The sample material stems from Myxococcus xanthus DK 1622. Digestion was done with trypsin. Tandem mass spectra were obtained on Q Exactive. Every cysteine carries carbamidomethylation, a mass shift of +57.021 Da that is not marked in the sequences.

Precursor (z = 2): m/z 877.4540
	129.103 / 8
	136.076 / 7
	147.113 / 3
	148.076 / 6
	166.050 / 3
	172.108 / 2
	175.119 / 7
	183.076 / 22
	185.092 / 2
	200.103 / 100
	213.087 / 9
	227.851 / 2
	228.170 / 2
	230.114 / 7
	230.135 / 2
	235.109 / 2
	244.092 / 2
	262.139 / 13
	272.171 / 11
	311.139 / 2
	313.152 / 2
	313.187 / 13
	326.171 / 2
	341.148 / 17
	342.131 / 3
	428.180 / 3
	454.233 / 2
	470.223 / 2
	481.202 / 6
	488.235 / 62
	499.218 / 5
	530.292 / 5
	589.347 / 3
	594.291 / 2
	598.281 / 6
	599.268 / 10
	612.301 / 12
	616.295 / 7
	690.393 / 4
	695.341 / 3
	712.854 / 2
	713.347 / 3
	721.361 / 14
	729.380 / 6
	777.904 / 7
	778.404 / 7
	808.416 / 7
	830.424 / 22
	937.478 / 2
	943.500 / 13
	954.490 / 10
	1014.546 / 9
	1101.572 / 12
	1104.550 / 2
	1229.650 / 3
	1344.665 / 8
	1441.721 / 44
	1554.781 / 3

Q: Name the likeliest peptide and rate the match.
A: AQLPDQSAITLQPEDK
ID confidence: high

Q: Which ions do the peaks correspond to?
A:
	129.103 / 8 [y1-H2O]
	136.076 / 7 [n/a]
	147.113 / 3 [y1]
	148.076 / 6 [n/a]
	166.050 / 3 [n/a]
	172.108 / 2 [a2]
	175.119 / 7 [n/a]
	183.076 / 22 [b2-NH3]
	185.092 / 2 [internal-PD-CO]
	200.103 / 100 [b2]
	213.087 / 9 [internal-PD]
	227.851 / 2 [n/a]
	228.170 / 2 [n/a]
	230.114 / 7 [n/a]
	230.135 / 2 [n/a]
	235.109 / 2 [n/a]
	244.092 / 2 [internal-DQ]
	262.139 / 13 [y2]
	272.171 / 11 [n/a]
	311.139 / 2 [n/a]
	313.152 / 2 [n/a]
	313.187 / 13 [b3]
	326.171 / 2 [internal-LPD]
	341.148 / 17 [internal-PDQ]
	342.131 / 3 [internal-PED]
	428.180 / 3 [internal-PDQS]
	454.233 / 2 [internal-QLPD]
	470.223 / 2 [y4-H2O]
	481.202 / 6 [n/a]
	488.235 / 62 [y4]
	499.218 / 5 [internal-PDQSA]
	530.292 / 5 [n/a]
	589.347 / 3 [n/a]
	594.291 / 2 [n/a]
	598.281 / 6 [y5-H2O]
	599.268 / 10 [y5-NH3]
	612.301 / 12 [internal-PDQSAI]
	616.295 / 7 [y5]
	690.393 / 4 [n/a]
	695.341 / 3 [n/a]
	712.854 / 2 [y13-NH3²⁺]
	713.347 / 3 [n/a]
	721.361 / 14 [y13²⁺]
	729.380 / 6 [y6]
	777.904 / 7 [y14²⁺]
	778.404 / 7 [y14²⁺ 13C]
	808.416 / 7 [n/a]
	830.424 / 22 [y7]
	937.478 / 2 [n/a]
	943.500 / 13 [y8]
	954.490 / 10 [n/a]
	1014.546 / 9 [y9]
	1101.572 / 12 [y10]
	1104.550 / 2 [n/a]
	1229.650 / 3 [y11]
	1344.665 / 8 [y12]
	1441.721 / 44 [y13]
	1554.781 / 3 [n/a]